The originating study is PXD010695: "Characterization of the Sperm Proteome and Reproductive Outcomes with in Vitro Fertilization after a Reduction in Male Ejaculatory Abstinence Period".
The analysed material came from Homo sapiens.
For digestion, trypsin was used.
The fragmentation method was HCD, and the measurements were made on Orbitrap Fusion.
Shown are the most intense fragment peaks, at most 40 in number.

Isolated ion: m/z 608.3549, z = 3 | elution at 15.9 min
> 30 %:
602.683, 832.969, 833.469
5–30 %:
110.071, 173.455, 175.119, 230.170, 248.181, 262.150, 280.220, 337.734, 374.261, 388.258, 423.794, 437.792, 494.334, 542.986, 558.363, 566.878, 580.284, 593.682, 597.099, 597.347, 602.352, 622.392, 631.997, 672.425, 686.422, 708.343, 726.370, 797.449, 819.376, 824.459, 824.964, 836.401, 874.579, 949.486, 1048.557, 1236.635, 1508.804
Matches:
- (+229.16)-K(+229.16)STVLQQQYNR (0.99)
Mods: a TMT 6/10/11-plex tag on the N-terminus and a TMT 6/10/11-plex tag on K1
Formula: C74[13C]8H137N21[15N]2O23
Theoretical neutral mass: 1822.0467 Da
Bond coverage: 9 of 10
Protein: Talin-1 (TLN1, Q9Y490)
Neutral mass: 1822.043 Da
Order not fixed by the main ion series: Y9-N10
Fragment annotation: [(175.12, "y1"), (580.28, "y4"), (708.34, "y5"), (836.40, "y6"), (949.49, "y7"), (1048.56, "y8"), (1236.64, "y10"), (337.73, "b2²⁺"), (388.26, "b3²⁺"), (874.58, "b4"), (437.79, "b4²⁺"), (494.33, "b5²⁺"), (558.36, "b6²⁺"), (622.39, "b7²⁺"), (686.42, "b8²⁺"), (819.38, "y6-NH3"), (602.35, "precursor-H2O³⁺"), (602.68, "precursor-NH3³⁺"), (230.17, "whole tag")]